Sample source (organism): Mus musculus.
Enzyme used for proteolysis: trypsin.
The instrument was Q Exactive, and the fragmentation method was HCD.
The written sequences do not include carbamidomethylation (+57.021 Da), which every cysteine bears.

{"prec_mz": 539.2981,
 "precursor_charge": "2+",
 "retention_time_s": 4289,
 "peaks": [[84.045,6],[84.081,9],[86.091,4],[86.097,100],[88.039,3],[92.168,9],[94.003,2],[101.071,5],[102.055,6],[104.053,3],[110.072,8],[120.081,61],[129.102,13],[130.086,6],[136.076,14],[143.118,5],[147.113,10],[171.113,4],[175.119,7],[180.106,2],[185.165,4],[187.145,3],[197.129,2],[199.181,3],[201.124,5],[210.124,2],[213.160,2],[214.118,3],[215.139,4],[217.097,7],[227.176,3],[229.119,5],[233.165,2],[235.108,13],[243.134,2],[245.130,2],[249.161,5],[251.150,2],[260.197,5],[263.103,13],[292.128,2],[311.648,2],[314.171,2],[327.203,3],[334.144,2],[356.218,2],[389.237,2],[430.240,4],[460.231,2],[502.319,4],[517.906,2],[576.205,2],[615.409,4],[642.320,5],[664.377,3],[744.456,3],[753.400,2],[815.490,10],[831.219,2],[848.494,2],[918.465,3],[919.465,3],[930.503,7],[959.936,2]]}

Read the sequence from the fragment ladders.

Precursor m/z 539.2981, charge 2+, neutral mass 1076.582 Da.

y series, C-terminal residue first, counted from water plus a proton (19.018):
y1 147.113: +128.095 = K
y2 260.197: +113.084 = L/I
y3 389.237: +129.040 = E
y4 502.319: +113.082 = L/I
y5 615.409: +113.090 = L/I
y6 744.456: +129.047 = E
y7 815.490: +71.034 = A
y8 930.503: +115.013 = D
How far from the last y ion to MH+? 147.09 = F

b series from the N-terminal end, starting value H+ (1.007):
b2 263.103: +262.096 = a gap that may be D + F, or M + M (this step gives no order)
b3 334.144: +71.041 = A

The peptide that matches is FDAELLEIK, with a calculated mass of 1076.575 Da. The steps do not tell L from I, so the letters chosen there are not shown by the ladders.

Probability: 99%
Matched peaks: {"147.113": "y1", "260.197": "y2", "389.237": "y3", "502.319": "y4", "615.409": "y5", "744.456": "y6", "815.490": "y7", "930.503": "y8", "263.103": "b2", "334.144": "b3", "129.102": "y1-H2O", "130.086": "y1-NH3", "235.108": "a2", "199.181": "internal LL-CO", "215.139": "internal EL-CO", "227.176": "internal LL", "243.134": "internal EL", "314.171": "internal AEL", "356.218": "internal ELL", "84.045": "E-H2O immonium", "84.081": "K-NH3 immonium", "86.097": "L/I immonium", "88.039": "D immonium", "102.055": "E immonium", "120.081": "F immonium"}